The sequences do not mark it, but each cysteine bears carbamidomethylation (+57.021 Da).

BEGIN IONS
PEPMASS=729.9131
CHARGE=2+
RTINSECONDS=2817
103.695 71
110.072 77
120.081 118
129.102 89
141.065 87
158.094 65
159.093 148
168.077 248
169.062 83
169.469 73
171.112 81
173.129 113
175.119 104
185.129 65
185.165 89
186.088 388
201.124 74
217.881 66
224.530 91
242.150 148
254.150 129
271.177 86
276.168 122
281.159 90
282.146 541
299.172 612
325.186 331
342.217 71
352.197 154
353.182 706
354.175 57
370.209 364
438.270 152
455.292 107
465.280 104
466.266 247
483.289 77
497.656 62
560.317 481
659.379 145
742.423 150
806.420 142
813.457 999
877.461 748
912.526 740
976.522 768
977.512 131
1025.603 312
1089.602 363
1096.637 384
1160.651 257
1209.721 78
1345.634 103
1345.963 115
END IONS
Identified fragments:
976.522: y8
353.182: b4-NH3
299.172: b3
282.146: b3-NH3
370.209: b4
1089.602: y9
1160.651: y10
466.266: b5-NH3
352.197: b4-H2O
242.150: b2
120.081: imm(F)
175.119: y1
465.280: b5-H2O
281.159: b3-H2O
271.177: a3
483.289: b5
158.094: y1-NH3
Ranked matches:
#1 LQGAIT[Formyl]NLAFNIR: 0.25
#2 QLGAIT[Formyl]NLAFNIR: 0.10
#3 something else: 0.65

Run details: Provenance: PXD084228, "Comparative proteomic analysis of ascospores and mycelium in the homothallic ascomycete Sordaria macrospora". Taxonomy: Sordaria macrospora. Mycelium (liquid SWG, 4 days) or ascospores (solid SWG, 9-12 days) ground in liquid nitrogen, lysed; 12% SDS-PAGE lanes cut into 6 slices, in-gel digestion, C18 STAGE tips; nanoLC C18 on Q Exactive HF, data-dependent top-10 HCD. Sample conditions: genotype: wild type; medium: SWG medium. Proteolysis: trypsin. Instrument = Q Exactive HF; fragmentation = HCD.